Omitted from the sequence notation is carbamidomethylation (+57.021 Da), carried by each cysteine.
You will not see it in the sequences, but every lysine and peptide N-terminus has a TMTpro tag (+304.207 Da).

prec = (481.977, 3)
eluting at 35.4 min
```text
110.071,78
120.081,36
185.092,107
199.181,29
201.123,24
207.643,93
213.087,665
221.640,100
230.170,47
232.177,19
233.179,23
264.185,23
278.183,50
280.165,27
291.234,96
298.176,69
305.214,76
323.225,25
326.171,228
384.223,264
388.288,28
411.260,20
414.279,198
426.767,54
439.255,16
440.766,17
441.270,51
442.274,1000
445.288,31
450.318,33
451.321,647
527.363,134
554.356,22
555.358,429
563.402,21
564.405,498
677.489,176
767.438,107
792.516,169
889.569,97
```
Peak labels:
451.321: y1
564.405: y2
677.489: y3
792.516: y4
889.569: y5
445.288: y5 2+
442.274: b1
221.640: b1 2+
555.358: b2
278.183: b2 2+
767.438: b4
384.223: b4 2+
440.766: b5 2+
414.279: a1
527.363: a2
185.092: internal-PD-CO
213.087: internal-PD
326.171: internal-IPD
439.255: internal-IPDI
110.071: imm(H)
305.214: tag ion
Interpretation: HIPDIIK
Confidence: 99%
Could also be: none close
Mods: only the fixed ones
Elemental formula: C55[13C]14H116N12[15N]4O16
Monoisotopic mass: 1442.9106 Da
Backbone bonds with an ion: 6 of 6
Observed mass: 1442.909 Da
Termini: one end was not made by the enzyme

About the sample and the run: Sample: Mus musculus. Sample details: extract: streptavidin-enriched biotinylated proteins; fraction: fraction 6. The sample was digested using trypsin. Fragmentation type: HCD.